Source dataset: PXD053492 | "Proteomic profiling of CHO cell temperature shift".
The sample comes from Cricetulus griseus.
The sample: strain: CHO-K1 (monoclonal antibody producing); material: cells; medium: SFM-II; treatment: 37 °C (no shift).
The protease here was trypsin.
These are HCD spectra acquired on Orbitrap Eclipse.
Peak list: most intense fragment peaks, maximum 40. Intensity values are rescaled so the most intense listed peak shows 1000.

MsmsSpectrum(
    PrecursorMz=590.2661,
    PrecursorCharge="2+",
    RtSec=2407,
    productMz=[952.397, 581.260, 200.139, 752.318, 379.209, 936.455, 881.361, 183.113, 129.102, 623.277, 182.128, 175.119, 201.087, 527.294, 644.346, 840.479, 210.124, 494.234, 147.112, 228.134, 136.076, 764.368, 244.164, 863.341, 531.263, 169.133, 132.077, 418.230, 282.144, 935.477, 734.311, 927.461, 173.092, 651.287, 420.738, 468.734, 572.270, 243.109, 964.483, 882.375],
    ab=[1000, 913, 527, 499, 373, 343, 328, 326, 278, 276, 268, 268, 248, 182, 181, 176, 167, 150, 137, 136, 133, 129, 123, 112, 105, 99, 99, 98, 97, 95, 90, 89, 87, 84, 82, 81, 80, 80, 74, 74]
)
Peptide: QVAEEEDGFR
Chance of being right: 99%
Modified residues: none
Calculated mass: 1178.5204 Da
Error: -2.3 ppm
Bonds covered: 7 of 9
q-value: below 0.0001
Source protein: Protein CUSTOS (CUNH12orf43, A0A9J7FZM6)
Position in protein: 116-125
Species: Cricetulus griseus
Precursor neutral mass: 1178.518 Da
Order not shown by the fragments: Q1-V2, G8-F9
What each peak is: y1 at 175.119, y3 at 379.209, y4 at 494.234, y5 at 623.277, y6 at 752.318, y7 at 881.361, y8 at 952.397, b2 at 228.134, y6-H2O at 734.311, b2-H2O at 210.124, b3-NH3 at 282.144, a2 at 200.139, p-H2O++ at 581.260, int(AE-CO) at 173.092, int(AE) at 201.087